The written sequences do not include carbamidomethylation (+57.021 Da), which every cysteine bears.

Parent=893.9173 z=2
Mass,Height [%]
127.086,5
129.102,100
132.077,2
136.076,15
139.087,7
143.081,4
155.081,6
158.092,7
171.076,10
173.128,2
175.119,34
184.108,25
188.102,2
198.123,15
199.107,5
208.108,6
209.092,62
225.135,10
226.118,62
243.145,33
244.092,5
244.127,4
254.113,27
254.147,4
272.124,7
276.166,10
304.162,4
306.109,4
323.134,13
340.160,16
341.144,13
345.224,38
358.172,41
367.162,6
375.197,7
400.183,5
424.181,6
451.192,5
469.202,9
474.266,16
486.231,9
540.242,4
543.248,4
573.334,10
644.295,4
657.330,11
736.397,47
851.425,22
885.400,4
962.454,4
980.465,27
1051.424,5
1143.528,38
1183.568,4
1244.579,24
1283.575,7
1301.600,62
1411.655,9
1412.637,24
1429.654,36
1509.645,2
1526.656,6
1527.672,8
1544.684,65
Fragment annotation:
175.119 y1
345.224 y3
474.266 y4
573.334 y5
736.397 y6
851.425 y7
980.465 y8
1143.528 y9
1244.579 y10
1301.600 y11
1429.654 y12
1544.684 y13
243.145 b2
358.172 b3
486.231 b4
543.248 b5
644.295 b6
1051.424 b9
158.092 y1-NH3
962.454 y8-H2O
1411.655 y12-H2O
1412.637 y12-NH3
225.135 b2-H2O
226.118 b2-NH3
340.160 b3-H2O
341.144 b3-NH3
469.202 b4-NH3
885.400 p-NH3(2+)
244.092 int. DQ
244.127 int. KD
136.076 Y immonium
Proposed sequence: NKDQGTYEDYVEGLR
Chance of being right: 0.99
Other possibilities: -
Chemical formula: C76H115N21O29; Calculated mass: 1785.8170 Da; Precursor mass error: +1.7 ppm; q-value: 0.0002; Precursor neutral mass: 1785.820 Da; Order not fixed by the main ion series: N1-K2, G13-L14

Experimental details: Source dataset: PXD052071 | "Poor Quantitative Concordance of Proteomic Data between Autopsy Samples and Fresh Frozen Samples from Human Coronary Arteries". Taxon: Homo sapiens. Sample details: material: left anterior descending coronary artery, proximal segment. Peptides were generated by digestion with trypsin. Recorded with HCD fragmentation (instrument: Q Exactive HF).